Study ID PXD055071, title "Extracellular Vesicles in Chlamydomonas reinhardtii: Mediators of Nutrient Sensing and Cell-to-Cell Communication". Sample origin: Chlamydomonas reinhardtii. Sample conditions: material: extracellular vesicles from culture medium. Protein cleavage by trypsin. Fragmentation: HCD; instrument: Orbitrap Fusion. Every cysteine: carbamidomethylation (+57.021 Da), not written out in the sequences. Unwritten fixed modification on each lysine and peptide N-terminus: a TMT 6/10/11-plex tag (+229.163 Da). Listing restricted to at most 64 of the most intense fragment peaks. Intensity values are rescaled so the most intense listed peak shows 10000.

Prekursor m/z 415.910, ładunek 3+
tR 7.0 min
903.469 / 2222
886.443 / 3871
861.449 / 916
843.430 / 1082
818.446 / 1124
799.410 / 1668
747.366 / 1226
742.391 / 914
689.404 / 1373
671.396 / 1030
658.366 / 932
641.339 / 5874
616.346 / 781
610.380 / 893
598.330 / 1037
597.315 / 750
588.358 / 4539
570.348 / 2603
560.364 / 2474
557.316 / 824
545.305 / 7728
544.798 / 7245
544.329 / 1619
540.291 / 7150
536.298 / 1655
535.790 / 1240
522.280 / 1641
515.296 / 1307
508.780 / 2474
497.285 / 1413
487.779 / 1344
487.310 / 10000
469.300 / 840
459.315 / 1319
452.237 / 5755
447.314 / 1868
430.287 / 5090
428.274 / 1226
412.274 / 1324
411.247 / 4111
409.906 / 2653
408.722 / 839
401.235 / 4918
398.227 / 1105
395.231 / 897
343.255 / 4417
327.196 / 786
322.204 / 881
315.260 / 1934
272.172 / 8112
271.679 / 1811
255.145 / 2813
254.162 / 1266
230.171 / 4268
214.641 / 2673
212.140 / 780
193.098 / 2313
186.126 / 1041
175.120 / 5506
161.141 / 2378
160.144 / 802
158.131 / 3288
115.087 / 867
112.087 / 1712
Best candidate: LSGTTERPR, 0.99
Mods: only the fixed ones | Share of listed intensity explained: 65% | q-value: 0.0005 | From protein: Large ribosomal subunit protein uL18c (CHLRE_01g052100v5, A8HNJ8) | Protein positions: 45-53 | Taxon: Chlamydomonas reinhardtii | Observed mass: 1244.708 Da
What each peak is: 175.120 [y1 +R]; 272.172 [y2 +P]; 428.274 [y3 +R]; 214.641 [y3²⁺]; 557.316 [y4 +E]; 658.366 [y5 +T]; 408.722 [y7²⁺ +GT]; 903.469 [y8 +S]; 452.237 [y8²⁺]; 343.255 [b1 +L]; 430.287 [b2 +S]; 487.310 [b3 +G]; 588.358 [b4 +T]; 689.404 [b5 +T]; 818.446 [b6 +E]; 487.779 [b7²⁺ +R]; 254.162 [y2-H2O]; 255.145 [y2-NH3]; 411.247 [y3-NH3]; 540.291 [y4-NH3]; 641.339 [y5-NH3]; 742.391 [y6-NH3]; 799.410 [y7-NH3]; 886.443 [y8-NH3]; 412.274 [b2-H2O]; 469.300 [b3-H2O]; 570.348 [b4-H2O]; 671.396 [b5-H2O]; 315.260 [a1]; 459.315 [a3]; 560.364 [a4]; 409.906 [parent-H2O³⁺]; 112.087 [immonium R-NH3]; 230.171 [whole tag]